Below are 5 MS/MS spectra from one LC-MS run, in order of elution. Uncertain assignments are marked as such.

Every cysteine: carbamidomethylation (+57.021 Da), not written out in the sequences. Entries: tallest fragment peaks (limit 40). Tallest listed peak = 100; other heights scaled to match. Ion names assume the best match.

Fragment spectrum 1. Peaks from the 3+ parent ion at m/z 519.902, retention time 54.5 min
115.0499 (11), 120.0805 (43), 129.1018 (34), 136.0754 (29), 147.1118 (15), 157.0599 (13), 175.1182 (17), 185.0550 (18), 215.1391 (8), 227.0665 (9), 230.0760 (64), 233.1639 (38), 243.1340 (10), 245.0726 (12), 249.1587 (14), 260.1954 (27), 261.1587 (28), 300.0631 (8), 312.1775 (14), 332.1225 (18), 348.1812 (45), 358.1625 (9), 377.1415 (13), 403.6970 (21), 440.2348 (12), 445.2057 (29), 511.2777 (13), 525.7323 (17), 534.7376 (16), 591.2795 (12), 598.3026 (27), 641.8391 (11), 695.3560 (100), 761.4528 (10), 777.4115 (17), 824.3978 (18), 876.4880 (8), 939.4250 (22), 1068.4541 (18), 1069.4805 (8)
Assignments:
  120.0805 imm F
  175.1182 y1
  215.1391 internal LE-CO
  230.0760 b2
  233.1639 internal FL-CO
  243.1340 internal LE
  261.1587 internal FL
  312.1775 y2
  348.1812 y6^2
  358.1625 internal LED
  377.1415 b3
  403.6970 y7-H2O^2
  440.2348 y3
  525.7323 y9-H2O^2
  534.7376 y9^2
  591.2795 y10^2
  598.3026 y5
  695.3560 y6
  824.3978 y7
  939.4250 y8
Interpretation: NN(+0.98)FLEDEPSAQHR, 0.70; else N(+0.98)NFLEDEPSAQHR, 0.25
The peaks do not settle the modification site.

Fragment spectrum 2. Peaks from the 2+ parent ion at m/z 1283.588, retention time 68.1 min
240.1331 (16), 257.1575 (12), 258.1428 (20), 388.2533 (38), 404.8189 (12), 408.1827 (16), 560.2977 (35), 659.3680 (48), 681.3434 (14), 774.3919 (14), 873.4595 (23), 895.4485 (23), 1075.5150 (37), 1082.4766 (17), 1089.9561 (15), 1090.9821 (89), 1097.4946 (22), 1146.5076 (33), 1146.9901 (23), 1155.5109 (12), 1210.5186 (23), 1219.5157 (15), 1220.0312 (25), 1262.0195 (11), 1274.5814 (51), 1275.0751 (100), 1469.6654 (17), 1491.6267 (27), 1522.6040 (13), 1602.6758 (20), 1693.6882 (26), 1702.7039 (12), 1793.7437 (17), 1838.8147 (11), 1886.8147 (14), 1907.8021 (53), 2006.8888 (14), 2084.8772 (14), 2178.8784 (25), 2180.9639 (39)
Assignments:
  240.1331 b3-H2O
  257.1575 y2-H2O
  258.1428 b3
  388.2533 y3
  560.2977 y5
  659.3680 y6
  774.3919 y7
  873.4595 y8
  1075.5150 y10
  1082.4766 y20-NH3^2
  1089.9561 b21^2
  1090.9821 y20^2
  1146.5076 b22^2
  1210.5186 b23^2
  1274.5814 parent-H2O^2
  1275.0751 parent-NH3^2
  1491.6267 b14
  1602.6758 y14
  1693.6882 b16
  1838.8147 y16
  1907.8021 b18
  2006.8888 b19
  2178.8784 b21
  2180.9639 y20
Interpretation: GSLQPGTSHVNEFDSDVDVGDLQK and a sodium ion in place of a proton (+21.982 Da), position not fixed by the fragments, 0.90

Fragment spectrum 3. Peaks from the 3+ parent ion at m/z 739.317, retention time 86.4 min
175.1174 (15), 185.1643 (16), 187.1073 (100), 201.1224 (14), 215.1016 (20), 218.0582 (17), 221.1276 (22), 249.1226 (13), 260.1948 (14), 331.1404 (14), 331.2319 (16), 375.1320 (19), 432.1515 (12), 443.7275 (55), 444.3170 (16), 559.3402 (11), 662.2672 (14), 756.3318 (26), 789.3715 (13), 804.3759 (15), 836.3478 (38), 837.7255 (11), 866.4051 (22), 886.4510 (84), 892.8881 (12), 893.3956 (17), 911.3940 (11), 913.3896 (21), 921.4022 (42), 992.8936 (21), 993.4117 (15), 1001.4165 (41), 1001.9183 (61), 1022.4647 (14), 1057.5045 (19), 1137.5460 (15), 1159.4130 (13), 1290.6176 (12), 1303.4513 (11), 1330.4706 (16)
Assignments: -
Interpretation: no peptide assigned

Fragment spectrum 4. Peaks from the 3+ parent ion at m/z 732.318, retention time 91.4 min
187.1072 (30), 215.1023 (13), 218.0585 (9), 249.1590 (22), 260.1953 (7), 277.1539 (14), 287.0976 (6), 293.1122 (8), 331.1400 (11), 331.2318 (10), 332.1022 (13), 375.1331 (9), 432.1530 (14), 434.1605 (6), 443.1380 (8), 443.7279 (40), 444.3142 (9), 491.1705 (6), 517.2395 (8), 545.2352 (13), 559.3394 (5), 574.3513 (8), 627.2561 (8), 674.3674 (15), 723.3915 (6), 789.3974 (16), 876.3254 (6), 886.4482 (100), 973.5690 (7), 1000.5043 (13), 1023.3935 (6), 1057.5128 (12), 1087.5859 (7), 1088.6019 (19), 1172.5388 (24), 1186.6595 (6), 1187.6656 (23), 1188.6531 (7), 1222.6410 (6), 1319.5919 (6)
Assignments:
  187.1072 a2
  215.1023 b2
  218.0585 internal CG
  260.1953 y2
  287.0976 internal N(+0.98)GN
  331.1400 internal CGL
  331.2318 y3
  332.1022 internal CGN
  375.1331 b3
  432.1530 b4
  443.1380 internal PDDD
  443.7279 y8^2
  444.3142 y4
  491.1705 internal CGLC
  517.2395 a5
  545.2352 b5
  559.3394 y5
  627.2561 internal PDDDLA
  674.3674 y6
  789.3974 y7
  876.3254 b8
  886.4482 y8
  1000.5043 y9
  1023.3935 b9
  1057.5128 y10
  1172.5388 y11
  1319.5919 y12
Interpretation: DVCGLCGNFN(+0.98)GNPDDDLALK, 0.98
Residues the ladder does not order: D1-V2, C6-N8, L19-K20

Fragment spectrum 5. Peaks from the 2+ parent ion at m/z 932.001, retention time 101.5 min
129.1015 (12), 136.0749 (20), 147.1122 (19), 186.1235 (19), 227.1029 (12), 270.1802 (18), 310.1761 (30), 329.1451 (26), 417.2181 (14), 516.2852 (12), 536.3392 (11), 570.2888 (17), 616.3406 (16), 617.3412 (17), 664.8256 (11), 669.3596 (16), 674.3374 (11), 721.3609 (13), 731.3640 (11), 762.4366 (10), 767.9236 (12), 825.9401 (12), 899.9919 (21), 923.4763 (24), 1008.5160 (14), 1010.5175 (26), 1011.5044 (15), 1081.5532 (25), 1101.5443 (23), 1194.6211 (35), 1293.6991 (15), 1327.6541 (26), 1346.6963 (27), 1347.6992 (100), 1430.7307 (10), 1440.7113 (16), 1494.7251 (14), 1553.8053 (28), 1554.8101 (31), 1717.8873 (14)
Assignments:
  129.1015 y1-H2O
  136.0749 imm Y
  147.1122 y1
  186.1235 a2
  227.1029 internal PE
  310.1761 y2
  329.1451 b3
  536.3392 y4
  570.2888 b5
  669.3596 b6
  762.4366 y6
  767.9236 y13^2
  923.4763 parent-NH3^2
  1010.5175 y8
  1081.5532 y9
  1101.5443 b10
  1194.6211 y10
  1293.6991 y11
  1327.6541 b12
  1440.7113 b13
  1553.8053 b14
  1554.8101 b14 isotope
Interpretation: NVDLQVLAPEPELLYK with a sodium ion in place of a proton (+21.982 Da) (unlocalised), 0.90

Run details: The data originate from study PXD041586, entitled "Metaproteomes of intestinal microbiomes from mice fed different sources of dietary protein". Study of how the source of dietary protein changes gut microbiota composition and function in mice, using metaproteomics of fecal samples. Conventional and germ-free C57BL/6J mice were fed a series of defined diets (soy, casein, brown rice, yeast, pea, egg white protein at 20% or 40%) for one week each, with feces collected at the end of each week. Fecal pellets bead-beaten in SDT buffer, FASP with trypsin digestion; 600 ng peptides on 75 cm C18 EASY-Spray column, 140-min gradient, Q Exactive HF data-dependent acquisition; spectral counting. Experimental condition: strain: C57BL/6J; material: feces; treatment: 20% casein protein diet. The proteins were cleaved with trypsin. Instrument: Q Exactive HF (fragmentation by HCD).